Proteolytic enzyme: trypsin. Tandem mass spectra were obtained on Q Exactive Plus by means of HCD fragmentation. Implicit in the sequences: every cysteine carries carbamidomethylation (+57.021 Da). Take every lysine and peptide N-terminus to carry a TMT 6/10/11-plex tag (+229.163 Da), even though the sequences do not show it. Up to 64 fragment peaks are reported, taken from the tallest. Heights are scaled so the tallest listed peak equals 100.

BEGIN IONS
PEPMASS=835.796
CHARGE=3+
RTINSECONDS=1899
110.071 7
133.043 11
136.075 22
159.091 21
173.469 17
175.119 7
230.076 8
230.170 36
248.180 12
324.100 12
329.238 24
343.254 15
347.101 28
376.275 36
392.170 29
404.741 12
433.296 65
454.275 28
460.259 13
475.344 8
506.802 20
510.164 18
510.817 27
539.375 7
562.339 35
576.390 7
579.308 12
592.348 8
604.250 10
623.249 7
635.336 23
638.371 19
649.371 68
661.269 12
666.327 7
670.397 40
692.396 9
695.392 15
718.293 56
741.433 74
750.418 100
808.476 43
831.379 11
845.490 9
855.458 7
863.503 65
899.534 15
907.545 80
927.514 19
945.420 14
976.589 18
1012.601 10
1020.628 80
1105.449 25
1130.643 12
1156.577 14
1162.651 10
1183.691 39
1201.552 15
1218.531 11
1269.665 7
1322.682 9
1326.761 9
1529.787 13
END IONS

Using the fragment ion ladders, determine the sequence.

Precursor m/z = 835.796, charge = 3+, neutral mass = 2504.366 Da.

Here is the y series, read from the C-terminus and starting from water plus a proton (19.018):
y1 376.275: +357.257 = K(+229.16)
y2 433.296: +57.021 = G
y3 562.339: +129.043 = E
y4 649.371: +87.032 = S
y5 750.418: +101.047 = T
y6 863.503: +113.085 = L/I
y7 976.589: +113.086 = L/I
y? 1162.651: +186.062 = perhaps W, or A + D, or E + G (order unknown)
y? 1322.682: +160.031 = C(+57.02)
MH+ minus the last y ion: 1182.69 = a stretch of undetermined residues

Start at 1.007 (a proton) and follow the b series from the N-terminus:
b1 329.238: +328.231 = V with the terminal +229.16
b? 638.371: +309.133 = a stretch of undetermined residues
b? 695.392: +57.021 = G
b? 808.476: +113.084 = L/I
b? 907.545: +99.069 = V
b? 1020.628: +113.083 = L/I
b? 1183.691: +163.063 = Y
b? 1529.787: +346.096 = perhaps C(+57.02) + W (order unknown)

These singly charged ions give only part of the sequence: V{309.133}GLVLYC{186.062}LLTSEGK. Each L may be isoleucine.

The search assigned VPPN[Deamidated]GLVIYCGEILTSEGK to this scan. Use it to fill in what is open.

309.133 Da is PPN[Deamidated], whose residues add up to 309.132.
186.062 Da is GE, whose residues add up to 186.064.
Calculated mass 2504.360 Da; observed 2504.366 Da.

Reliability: fairly high, 95%
Fragment assignments: imm. C(cam) 133.043 | imm. Y 136.075 | whole tag 230.170 | internal YC 324.100 | b1 329.238 | internal CGE 347.101 | y1 376.275 | y2 433.296 | internal YCGE 510.164 | y3 562.339 | b4 638.371 | y4 649.371 | b5 695.392 | y5 750.418 | b6 808.476 | y6-H2O 845.490 | y6 863.503 | b7 907.545 | y7 976.589 | b8 1020.628 | y9 1162.651 | b9 1183.691 | y10 1322.682 | b12 1529.787